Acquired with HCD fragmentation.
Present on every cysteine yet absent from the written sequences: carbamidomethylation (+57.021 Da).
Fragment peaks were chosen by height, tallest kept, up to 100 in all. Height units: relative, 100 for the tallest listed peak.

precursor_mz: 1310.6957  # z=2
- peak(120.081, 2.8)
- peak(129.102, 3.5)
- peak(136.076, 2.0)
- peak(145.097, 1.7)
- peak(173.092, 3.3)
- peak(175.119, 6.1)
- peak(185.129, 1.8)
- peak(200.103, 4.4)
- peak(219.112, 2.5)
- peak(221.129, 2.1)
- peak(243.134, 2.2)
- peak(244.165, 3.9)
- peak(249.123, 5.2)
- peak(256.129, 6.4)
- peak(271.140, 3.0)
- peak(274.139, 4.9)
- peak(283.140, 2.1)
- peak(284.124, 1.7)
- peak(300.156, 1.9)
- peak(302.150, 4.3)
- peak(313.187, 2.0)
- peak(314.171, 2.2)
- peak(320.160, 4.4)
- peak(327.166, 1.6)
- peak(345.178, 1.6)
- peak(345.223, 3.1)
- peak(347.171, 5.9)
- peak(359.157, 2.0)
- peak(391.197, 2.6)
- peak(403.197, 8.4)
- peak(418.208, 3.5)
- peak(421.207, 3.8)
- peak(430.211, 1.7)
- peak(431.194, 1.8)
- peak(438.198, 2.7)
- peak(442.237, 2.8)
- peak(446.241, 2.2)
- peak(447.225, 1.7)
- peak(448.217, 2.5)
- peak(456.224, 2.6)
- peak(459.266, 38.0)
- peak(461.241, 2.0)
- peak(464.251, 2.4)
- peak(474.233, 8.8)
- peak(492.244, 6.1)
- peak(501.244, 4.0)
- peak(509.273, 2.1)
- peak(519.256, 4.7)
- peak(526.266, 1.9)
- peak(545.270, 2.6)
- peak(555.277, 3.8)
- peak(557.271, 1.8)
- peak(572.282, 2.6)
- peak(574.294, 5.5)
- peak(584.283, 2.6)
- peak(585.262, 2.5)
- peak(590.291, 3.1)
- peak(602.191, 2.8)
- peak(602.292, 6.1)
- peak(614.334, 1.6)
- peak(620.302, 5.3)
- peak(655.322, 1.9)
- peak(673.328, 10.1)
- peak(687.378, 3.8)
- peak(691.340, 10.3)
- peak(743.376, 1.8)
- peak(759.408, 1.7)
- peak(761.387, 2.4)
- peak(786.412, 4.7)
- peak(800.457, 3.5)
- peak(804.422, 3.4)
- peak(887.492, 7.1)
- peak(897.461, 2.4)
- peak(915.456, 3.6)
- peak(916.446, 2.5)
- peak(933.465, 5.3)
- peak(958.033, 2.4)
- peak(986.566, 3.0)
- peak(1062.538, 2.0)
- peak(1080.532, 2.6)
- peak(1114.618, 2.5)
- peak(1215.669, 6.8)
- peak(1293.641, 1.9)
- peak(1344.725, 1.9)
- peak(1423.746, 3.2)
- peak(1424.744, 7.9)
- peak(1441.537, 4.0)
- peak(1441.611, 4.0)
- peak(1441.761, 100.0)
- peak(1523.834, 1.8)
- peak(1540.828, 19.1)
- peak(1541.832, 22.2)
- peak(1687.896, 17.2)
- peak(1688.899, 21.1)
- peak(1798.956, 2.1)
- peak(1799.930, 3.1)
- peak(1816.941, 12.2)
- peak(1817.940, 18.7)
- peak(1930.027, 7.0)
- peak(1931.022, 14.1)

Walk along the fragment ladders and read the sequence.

The precursor ion at m/z 1310.6957 carries charge 2+, so its neutral mass is 2619.377 Da.

Starting from water plus a proton (19.018), the y series reads from the C-terminus:
y1 175.119: +156.101 = R
y3 345.223: +170.104 = a gap (could be A + V, or G + L/I, in either order)
y4 459.266: +114.043 = N
y5 574.294: +115.028 = D
y6 687.378: +113.084 = L/I
y7 800.457: +113.079 = L/I
y8 887.492: +87.035 = S
y9 986.566: +99.074 = V
y10 1114.618: +128.052 = Q
y11 1215.669: +101.051 = T
y13 1441.761: +226.092 = a gap (could be E + P, in either order)
y14 1540.828: +99.067 = V
y15 1687.896: +147.068 = F
y16 1816.941: +129.045 = a mass that would fit E
y17 1930.027: +113.086 = L/I
From the final y ion to the full peptide (MH+): 690.36 = a gap that this step does not resolve

b series | from N-terminus | start H+ (1.007):
b2 173.092: +172.085 = a gap (could be A + T, in either order)
b3 274.139: +101.047 = T
b4 421.207: +147.068 = F
b5 492.244: +71.037 = A
b6 620.302: +128.058 = Q
b7 691.340: +71.038 = A
b8 804.422: +113.082 = L/I
b9 933.465: +129.043 = a mass that would fit E
b10 1080.532: +147.067 = F

Sequence with mass gaps: [172.085 Da]TFAQAL[129.043 Da]FV[226.092 Da]TQVSLLDN[170.104 Da]R. Each L may be isoleucine.

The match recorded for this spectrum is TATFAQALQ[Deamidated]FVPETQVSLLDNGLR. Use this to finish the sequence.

172.085 = TA (calculated 172.085)
129.043 = Q[Deamidated] (calculated 129.043)
226.092 = PE (calculated 226.095)
170.104 = GL (calculated 170.106)
The whole peptide comes to 2619.354 Da, against 2619.377 measured.

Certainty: 99%
Peak labels:
* 120.081 = immonium F
* 145.097 = a2
* 173.092 = b2
* 175.119 = y1
* 185.129 = int. AL
* 200.103 = int. AQ
* 219.112 = int. FA
* 221.129 = int. TF-CO
* 243.134 = int. LQ[Deamidated]
* 249.123 = int. TF
* 256.129 = b3-H2O
* 271.140 = int. AQA
* 274.139 = b3
* 302.150 = int. ATF-H2O
* 313.187 = int. QAL
* 314.171 = int. ALQ[Deamidated]
* 320.160 = int. ATF
* 345.223 = y3
* 347.171 = int. FAQ
* 359.157 = int. ETQ
* 391.197 = int. ATFA
* 403.197 = b4-H2O
* 418.208 = int. FAQA
* 421.207 = b4
* 442.237 = y4-NH3
* 448.217 = int. TFAQ
* 459.266 = y4
* 461.241 = int. ALQ[Deamidated]F
* 464.251 = a5
* 474.233 = b5-H2O
* 492.244 = b5
* 555.277 = int. PETQV
* 557.271 = y5-NH3
* 574.294 = y5
* 602.292 = b6-H2O
* 620.302 = b6
* 673.328 = b7-H2O
* 687.378 = y6
* 691.340 = b7
* 786.412 = b8-H2O
* 800.457 = y7
* 804.422 = b8
* 887.492 = y8
* 915.456 = b9-H2O
* 916.446 = b9-NH3
* 933.465 = b9
* 986.566 = y9
* 1080.532 = b10
* 1114.618 = y10
* 1215.669 = y11
* 1423.746 = y13-H2O
* 1424.744 = y13-NH3
* 1441.761 = y13
* 1540.828 = y14
* 1541.832 = y14 M+1
* 1687.896 = y15
* 1688.899 = y15 M+1
* 1816.941 = y16
* 1817.940 = y16 M+1
* 1930.027 = y17
* 1931.022 = y17 M+1